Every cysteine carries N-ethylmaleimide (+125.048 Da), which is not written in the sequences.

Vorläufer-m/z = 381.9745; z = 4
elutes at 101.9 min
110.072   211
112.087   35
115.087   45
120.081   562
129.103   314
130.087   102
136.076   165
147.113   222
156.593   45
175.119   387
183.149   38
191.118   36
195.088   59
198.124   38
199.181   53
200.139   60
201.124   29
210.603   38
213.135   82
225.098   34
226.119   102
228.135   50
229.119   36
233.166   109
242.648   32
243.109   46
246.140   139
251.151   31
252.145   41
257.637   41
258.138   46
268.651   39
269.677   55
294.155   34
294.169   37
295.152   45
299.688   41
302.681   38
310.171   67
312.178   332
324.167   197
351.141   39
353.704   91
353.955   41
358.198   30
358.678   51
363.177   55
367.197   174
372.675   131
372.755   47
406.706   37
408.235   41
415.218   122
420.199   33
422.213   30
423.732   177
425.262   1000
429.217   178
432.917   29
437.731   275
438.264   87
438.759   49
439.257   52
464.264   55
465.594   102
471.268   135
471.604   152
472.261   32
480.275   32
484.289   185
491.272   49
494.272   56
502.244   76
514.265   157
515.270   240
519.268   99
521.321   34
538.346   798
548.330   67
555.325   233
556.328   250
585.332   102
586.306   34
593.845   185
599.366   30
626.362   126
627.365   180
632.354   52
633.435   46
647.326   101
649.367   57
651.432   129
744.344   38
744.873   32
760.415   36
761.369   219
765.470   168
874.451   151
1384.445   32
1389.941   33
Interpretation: LPQHGVQNLLLHR
Confidence: confident
Elemental formula: C68H113N23O17
Precursor error: +0.3 ppm
Bond coverage: 9 of 12
Species: Drosophila melanogaster
Assignments:
y1 +R: 175.119
y2 +H: 312.178
y2^2: 156.593
y3 +L: 425.262
y3^2: 213.135
y4 +L: 538.346
y4^2: 269.677
y5 +L: 651.432
y6 +N: 765.470
y10^2: 593.845
y12^3 +PQ: 471.268
y12^4: 353.704
b6: 632.354
b7 +Q: 760.415
b8 +N: 874.451
b8^2: 437.731
b9^2 +L: 494.272
y2-18: 294.169
y2-17: 295.152
y3-17: 408.235
y4-17: 521.321
y7-17^2: 438.759
y10-17^2: 585.332
b5-18: 515.270
b5-18^2: 258.138
b8-17^2: 429.217
a2: 183.149
internal-HG: 195.088
internal-PQ-28: 198.124
internal-VQ-28: 200.139
internal-PQ: 226.119
internal-VQ: 228.135
internal-QN: 243.109
internal-LH: 251.151
internal-HGV: 294.155
internal-PQH: 363.177
internal-PQHG: 420.199
internal-QHGV: 422.213
internal-PQHGV: 519.268
internal-PQHGVQ: 647.326
imm H: 110.072
imm R-17: 112.087
y12^4+i: 353.955
y7-17^2+i: 439.257
y12^3+i: 471.604
Likely also present: LRVDAAFGYK, 3+, precursor 380.55. Ions: y1 147.113, y3 367.197, b4 484.289, y4 514.265, b5 555.325, b6 626.362

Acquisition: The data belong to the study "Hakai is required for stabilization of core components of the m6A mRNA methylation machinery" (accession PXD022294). In terms of species, the sample is from Drosophila melanogaster. Recorded for this sample: strain: S2R+; material: cells; genotype: control knockdown (lacZ dsRNA). For digestion, trypsin was used. Run on Q Exactive Plus, fragmented with HCD.